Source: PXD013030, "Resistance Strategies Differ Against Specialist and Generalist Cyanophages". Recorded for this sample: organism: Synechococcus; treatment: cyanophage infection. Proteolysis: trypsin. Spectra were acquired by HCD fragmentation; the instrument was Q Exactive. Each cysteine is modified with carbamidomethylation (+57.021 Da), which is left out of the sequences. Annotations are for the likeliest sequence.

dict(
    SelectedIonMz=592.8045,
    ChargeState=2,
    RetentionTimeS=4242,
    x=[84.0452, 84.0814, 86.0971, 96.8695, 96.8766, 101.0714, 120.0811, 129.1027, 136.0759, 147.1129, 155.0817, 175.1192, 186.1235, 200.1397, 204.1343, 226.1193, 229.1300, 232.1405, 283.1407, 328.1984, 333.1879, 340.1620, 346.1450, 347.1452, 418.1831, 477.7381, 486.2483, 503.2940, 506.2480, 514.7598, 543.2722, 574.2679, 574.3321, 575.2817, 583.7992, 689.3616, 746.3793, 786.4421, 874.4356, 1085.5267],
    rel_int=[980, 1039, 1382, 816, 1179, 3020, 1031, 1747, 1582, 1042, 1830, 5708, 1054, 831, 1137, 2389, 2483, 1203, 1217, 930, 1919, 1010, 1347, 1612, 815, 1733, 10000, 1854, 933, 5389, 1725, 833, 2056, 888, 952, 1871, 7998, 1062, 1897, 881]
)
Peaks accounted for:
ion	m/z
y1 +R	175.1192
y2 +G	232.1405
y3 +T	333.1879
y5 +GL	503.2940
y6 +A	574.3321
y7 +D	689.3616
y8 +G	746.3793
y9 +Q	874.4356
y10++ +P	486.2483
y11++ +G	514.7598
y12 +G	1085.5267
y12++	543.2722
y10-NH3++	477.7381
y11-NH3++	506.2480
a2	129.1027
a3	186.1235
prec-H2O++	583.7992
int GP	155.0817
int PQ	226.1193
int GPQ	283.1407
int GGPQ	340.1620
Q-NH3 immonium	84.0452
L/I immonium	86.0971
Q immonium	101.0714
Call: VGGPQGDAGLTGR (0.99)
Mods: none
Chemical formula: C48H81N17O18
Calculated monoisotopic mass: 1183.5945 Da
Error: -0.1 ppm
Explained intensity: 77%
Bonds covered: 11 of 12
Measured neutral mass: 1183.594 Da
Peptide ends: one end was not made by the enzyme
Residues the ladder does not order: G9-L10